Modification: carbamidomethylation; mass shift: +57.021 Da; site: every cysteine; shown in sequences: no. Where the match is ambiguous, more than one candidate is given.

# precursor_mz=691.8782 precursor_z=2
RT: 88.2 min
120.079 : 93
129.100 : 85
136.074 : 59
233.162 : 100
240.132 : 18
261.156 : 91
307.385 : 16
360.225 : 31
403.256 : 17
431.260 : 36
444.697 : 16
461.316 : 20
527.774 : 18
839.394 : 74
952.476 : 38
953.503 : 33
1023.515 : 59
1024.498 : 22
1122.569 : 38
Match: LFVAIFPSFGER (good)
Formula: C68H99N15O16; Monoisotopic mass: 1381.7394 Da; Mass error: +1.8 ppm; Matched intensity: 61%; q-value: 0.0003; Measured neutral mass: 1381.742 Da
Matched peaks: {"120.079": "imm F", "233.162": "a2", "261.156": "b2", "360.225": "b3", "431.260": "b4", "839.394": "y7", "952.476": "y8", "1023.515": "y9"}

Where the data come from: This sample is of Arabidopsis thaliana origin. Proteins were digested with trypsin. Setup: Orbitrap Exploris 480, HCD.